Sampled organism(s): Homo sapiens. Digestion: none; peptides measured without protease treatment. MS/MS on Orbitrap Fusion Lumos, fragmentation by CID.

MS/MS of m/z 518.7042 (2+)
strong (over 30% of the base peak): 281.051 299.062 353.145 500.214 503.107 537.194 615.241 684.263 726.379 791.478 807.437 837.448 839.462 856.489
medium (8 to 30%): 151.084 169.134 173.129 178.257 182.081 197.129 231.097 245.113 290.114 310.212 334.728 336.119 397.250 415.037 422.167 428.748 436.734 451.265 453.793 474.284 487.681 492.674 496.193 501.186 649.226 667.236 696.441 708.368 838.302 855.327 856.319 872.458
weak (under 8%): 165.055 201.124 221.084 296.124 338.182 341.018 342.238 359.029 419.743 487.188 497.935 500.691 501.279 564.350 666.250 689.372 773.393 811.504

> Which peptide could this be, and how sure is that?
  GSYNDFGNY [99%]

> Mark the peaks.
182.081: y1; 290.114: b3-H2O; 296.124: y2; 336.119: y3-NH3; 353.145: y3; 422.167: b4; 500.214: y4; 537.194: b5; 615.241: y5; 666.250: b6-H2O; 667.236: b6-NH3; 684.263: b6; 838.302: b8-NH3; 855.327: b8
Probably mixed in: TVSDAILRY, charge 2, m/z 519.28; its peaks: 201.124: b2; 338.182: y2; 451.265: y3; 564.350: y4; 837.448: y7; 856.489: b8